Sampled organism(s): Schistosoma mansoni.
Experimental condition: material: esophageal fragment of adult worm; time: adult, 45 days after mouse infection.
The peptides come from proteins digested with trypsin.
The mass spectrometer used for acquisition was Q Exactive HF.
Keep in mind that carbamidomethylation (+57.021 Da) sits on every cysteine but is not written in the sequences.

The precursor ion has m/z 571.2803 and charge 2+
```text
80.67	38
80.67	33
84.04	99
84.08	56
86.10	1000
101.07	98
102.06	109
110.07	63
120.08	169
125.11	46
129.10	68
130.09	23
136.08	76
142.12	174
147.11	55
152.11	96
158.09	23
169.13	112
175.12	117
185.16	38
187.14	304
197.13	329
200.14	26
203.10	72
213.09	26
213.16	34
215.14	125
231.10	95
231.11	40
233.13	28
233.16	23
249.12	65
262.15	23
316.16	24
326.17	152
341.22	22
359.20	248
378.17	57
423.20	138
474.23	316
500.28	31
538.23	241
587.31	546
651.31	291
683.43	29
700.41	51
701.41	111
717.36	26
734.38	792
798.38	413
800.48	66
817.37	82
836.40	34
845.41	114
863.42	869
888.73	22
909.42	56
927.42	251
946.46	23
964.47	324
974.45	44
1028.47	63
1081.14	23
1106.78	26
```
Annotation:
ion	m/z
imm. E-H2O	84.04
imm. L/I	86.10
imm. E	102.06
imm. F	120.08
y1-NH3	158.09
y1	175.12
a2	187.14
b2-H2O	197.13
TE-CO internal	203.10
TE-H2O internal	213.09
b2	215.14
TE internal	231.10
b3-H2O	326.17
y3-CH4SO	359.20
TEF internal	378.17
y3	423.20
y4-CH4SO	474.23
y4	538.23
y5-CH4SO	587.31
y5	651.31
y6-CH4SO	734.38
y6	798.38
y7-CH4SO	863.42
y7-H2O	909.42
y7	927.42
y8-CH4SO	964.47
y8	1028.47
Best candidate: LTEFLDTM(ox)R [confident, 99%]
Mods: oxidation on M8 | Molecular formula: C49H80N12O17S | Share of listed intensity explained: 79% | Backbone bonds with an ion: 7 of 8 | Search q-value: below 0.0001 | Precursor neutral mass: 1140.546 Da | Residues whose order the peaks leave open: T7-M8